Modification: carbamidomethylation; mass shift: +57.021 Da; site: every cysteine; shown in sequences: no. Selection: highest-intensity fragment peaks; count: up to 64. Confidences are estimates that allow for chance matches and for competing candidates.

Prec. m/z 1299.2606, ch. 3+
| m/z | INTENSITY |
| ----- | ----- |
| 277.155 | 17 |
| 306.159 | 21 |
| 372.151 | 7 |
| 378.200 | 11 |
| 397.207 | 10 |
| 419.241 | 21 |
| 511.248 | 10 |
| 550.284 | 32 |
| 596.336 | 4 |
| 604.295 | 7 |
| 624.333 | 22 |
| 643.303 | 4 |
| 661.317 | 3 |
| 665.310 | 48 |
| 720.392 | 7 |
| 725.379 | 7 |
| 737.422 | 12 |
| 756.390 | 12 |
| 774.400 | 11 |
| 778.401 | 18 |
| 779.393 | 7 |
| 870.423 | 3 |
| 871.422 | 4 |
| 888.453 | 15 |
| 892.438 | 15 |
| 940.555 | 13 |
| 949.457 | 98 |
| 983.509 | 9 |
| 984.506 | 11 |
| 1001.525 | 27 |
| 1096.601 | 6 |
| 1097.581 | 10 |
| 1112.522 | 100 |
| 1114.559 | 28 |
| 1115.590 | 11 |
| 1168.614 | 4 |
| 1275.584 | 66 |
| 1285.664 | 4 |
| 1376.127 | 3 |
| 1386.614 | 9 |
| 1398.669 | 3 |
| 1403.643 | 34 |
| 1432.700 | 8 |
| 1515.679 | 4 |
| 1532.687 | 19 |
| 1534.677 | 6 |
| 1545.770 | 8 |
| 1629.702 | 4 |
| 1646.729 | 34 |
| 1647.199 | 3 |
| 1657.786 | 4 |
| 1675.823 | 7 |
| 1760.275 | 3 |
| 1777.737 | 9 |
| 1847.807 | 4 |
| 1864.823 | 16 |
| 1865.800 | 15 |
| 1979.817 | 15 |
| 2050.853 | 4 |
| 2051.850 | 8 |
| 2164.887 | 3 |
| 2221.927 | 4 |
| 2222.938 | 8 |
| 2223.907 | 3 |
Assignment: IYTPEGLNILGNM(+15.99)IEGNADSMNEQYYGNIDMLMR (prob. 99%)
PTMs: oxidation on M13; Calculated mass: 3894.7573 Da; Precursor error: +0.7 ppm; Explained intensity: 84%; Bonds covered: 26 of 33; Source protein: Uncharacterized protein (100118565, A0A7M6UW47); Residues: 353-386; Species: Nasonia vitripennis; Residues whose order the peaks leave open: I1-Y2, P4-E5, L10-N12, I14-E15, S20-M21, M33-R34
Labelled peaks: 277.155 b2; 306.159 y2; 372.151 internal NEQ; 378.200 b3; 397.207 internal PEGL; 419.241 y3; 511.248 internal PEGLN; 550.284 y4; 604.295 b5; 624.333 internal PEGLNI; 643.303 b6-H2O; 661.317 b6; 665.310 y5; 756.390 b7-H2O; 774.400 b7; 778.401 y6; 870.423 b8-H2O; 871.422 b8-NH3; 888.453 b8; 892.438 y7; 949.457 y8; 983.509 b9-H2O; 984.506 b9-NH3; 1001.525 b9; 1096.601 b10-H2O; 1097.581 b10-NH3; 1112.522 y9; 1275.584 y10; 1285.664 b12; 1386.614 y11-NH3; 1403.643 y11; 1432.700 b13; 1515.679 y12-NH3; 1532.687 y12; 1629.702 y13-NH3; 1646.729 y13; 1657.786 b15-NH3; 1864.823 y15; 1979.817 y16; 2050.853 y17; 2051.850 y17 M+1; 2164.887 y18; 2221.927 y19; 2222.938 y19 M+1

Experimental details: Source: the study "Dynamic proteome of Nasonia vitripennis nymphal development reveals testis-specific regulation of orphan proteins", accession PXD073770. The sample was sourced from Nasonia vitripennis. Protein cleavage by trypsin. Acquisition was done on Q Exactive HF.